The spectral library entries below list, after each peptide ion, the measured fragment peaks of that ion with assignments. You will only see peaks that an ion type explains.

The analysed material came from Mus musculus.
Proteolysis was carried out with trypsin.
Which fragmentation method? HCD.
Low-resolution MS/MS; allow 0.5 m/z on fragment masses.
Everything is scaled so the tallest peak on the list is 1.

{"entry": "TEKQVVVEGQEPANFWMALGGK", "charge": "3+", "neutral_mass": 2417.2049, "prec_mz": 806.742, "peaks": [[1321.76,0.10,"y12+ 13C"],[1320.63,0.14,"y12+"],[1303.65,0.04,"y12-NH3+"],[1228.61,0.12,"b11+ 13C"],[1227.70,0.22,"b11+"],[1192.55,0.65,"y11+ 13C"],[1191.59,1.00,"y11+"],[1098.57,0.13,"b10+"],[1094.66,0.18,"y20++ or y10+"],[1024.50,0.16,"y9+ 13C"],[1023.49,0.31,"y9+"],[970.62,0.12,"b9+"],[913.54,0.17,"b8+"],[910.41,0.10,"y8+ 13C"],[909.43,0.24,"y8+"],[818.30,0.09,"y15++"],[784.53,0.29,"b7+"],[763.40,0.21,"y7+ 13C"],[762.37,0.36,"y7+"],[686.36,0.19,"b6+ 13C"],[685.35,0.36,"b6+"],[614.17,0.09,"b11++"],[596.20,0.37,"y11++"],[586.33,0.24,"b5+"],[576.31,0.20,"y6+"],[487.10,0.09,"b4+"],[457.37,0.14,"b8++"],[455.38,0.12,"y8++"],[445.24,0.21,"y5+"],[374.28,0.18,"y4+"],[359.11,0.06,"b3+"],[356.20,0.07,"y4-H2O+"],[261.15,0.25,"y3+"],[231.03,0.09,"b2+"],[186.06,0.17,"y2-H2O+"],[159.03,0.09,"W immonium"],[147.07,0.09,"y1+"],[129.11,0.19,"y1-H2O+"]]}
Probability: 0.99

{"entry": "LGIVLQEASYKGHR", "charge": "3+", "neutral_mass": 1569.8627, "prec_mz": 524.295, "peaks": [[1188.60,0.04,"y10+"],[1076.52,0.07,"y9+ 13C"],[1075.48,0.12,"y9+"],[1058.50,0.03,"y9-NH3+"],[948.48,0.18,"y8+ 13C"],[947.48,0.29,"y8+"],[818.40,0.16,"y7+"],[801.39,0.06,"y7-NH3+"],[747.39,0.12,"y6+"],[729.60,0.63,"y13++"],[700.78,0.08,"y12++"],[660.47,0.15,"y5+"],[644.67,0.89,"y11++"],[594.97,1.00,"y10++"],[538.40,0.37,"y9++"],[497.29,0.10,"y4+"],[474.57,0.15,"y8++"],[410.20,0.09,"y7++"],[383.19,0.07,"b4+"],[369.22,0.15,"y3+"],[355.23,0.08,"a4+"],[284.16,0.24,"b3+"],[185.19,0.21,"y3++"],[175.06,0.23,"y1+"],[171.10,0.11,"b2+"],[143.16,0.11,"a2+"]]}
Probability: 0.99

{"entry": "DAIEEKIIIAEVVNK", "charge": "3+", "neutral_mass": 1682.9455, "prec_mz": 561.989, "peaks": [[1208.66,0.02,"b11-NH3+"],[1126.86,0.05,"y10+"],[1025.66,0.07,"b9+"],[998.63,0.18,"y9+"],[913.53,0.34,"b8+ 13C"],[912.45,0.52,"b8+"],[886.54,0.28,"y8+ 13C"],[885.48,0.40,"y8+"],[800.39,0.44,"b7+ 13C"],[799.41,0.72,"b7+"],[782.39,0.23,"b7-NH3+"],[781.40,0.15,"b7-H2O+"],[773.48,0.28,"y7+ 13C"],[772.45,0.81,"y7+"],[749.75,0.54,"y13++"],[692.81,0.25,"y12++"],[660.45,0.38,"y6+ 13C"],[659.42,1.00,"y6+"],[613.38,0.36,"b11++"],[588.29,0.54,"y5+"],[564.33,0.27,"y10++"],[500.01,0.33,"y9++"],[459.22,0.48,"y4+"],[443.28,0.18,"y8++"],[386.99,0.31,"y7++"],[360.21,0.50,"y3+"],[300.10,0.23,"b3+"],[261.13,0.77,"y2+"],[243.07,0.32,"y2-H2O+"],[187.08,0.83,"b2+"],[159.12,0.51,"a2+"],[147.12,0.26,"y1+"],[129.07,0.69,"y1-H2O+"]]}
Probability: 0.99

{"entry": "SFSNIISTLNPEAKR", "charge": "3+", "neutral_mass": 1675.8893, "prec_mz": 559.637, "peaks": [[1129.65,0.10,"y10+ 13C"],[1128.65,0.18,"y10+"],[1059.50,0.04,"b10-H2O+"],[1016.55,0.24,"y9+ 13C"],[1015.64,0.42,"y9+"],[946.53,0.03,"b9-NH3+"],[929.53,0.05,"y8+ 13C"],[928.57,0.14,"y8+"],[827.42,0.13,"y7+"],[722.11,0.57,"y13++"],[714.52,0.31,"y6+"],[621.55,0.13,"y11++"],[601.36,0.15,"y5+ 13C"],[600.36,0.40,"y5+"],[565.02,0.43,"y10++"],[508.36,0.24,"y9++"],[374.25,0.13,"y3+"],[303.18,0.25,"y2+"],[235.09,0.25,"b2+"],[217.17,0.19,"b2-H2O+"],[207.17,1.00,"a2+"],[175.11,0.22,"y1+"],[120.21,0.33,"F immonium"]]}
Probability: 0.99

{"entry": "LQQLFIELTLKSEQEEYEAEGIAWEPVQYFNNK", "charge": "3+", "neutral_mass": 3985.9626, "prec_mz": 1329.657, "peaks": [[1558.29,0.05,"y26++"],[1549.19,0.03,"y26-H2O++"],[1508.63,0.02,"y12+"],[1395.64,0.28,"y11+"],[1325.59,0.25,"y10+ 13C"],[1324.60,0.39,"y10+"],[1139.59,0.38,"y9+ 13C"],[1138.61,0.50,"y9+"],[1120.65,0.23,"y9-H2O+"],[1111.77,0.23,"b18++"],[1010.54,0.64,"y8+ 13C"],[1009.54,1.00,"y8+"],[965.67,0.22,"b16++"],[895.47,0.10,"y7-NH3+"],[813.36,0.19,"y6+"],[796.30,0.10,"y6-NH3+"],[743.46,0.14,"b6+"],[685.39,0.23,"y5+"],[630.40,0.16,"b5+"],[523.21,0.08,"y4+ 13C"],[522.29,0.23,"y4+"],[483.33,0.15,"b4+"],[375.11,0.14,"y3+"],[370.28,0.19,"b3+"],[261.19,0.09,"y2+"],[242.20,0.16,"b2+"],[147.09,0.06,"y1+"],[136.09,0.08,"Y immonium"],[129.15,0.07,"y1-H2O+"]]}
Probability: 0.99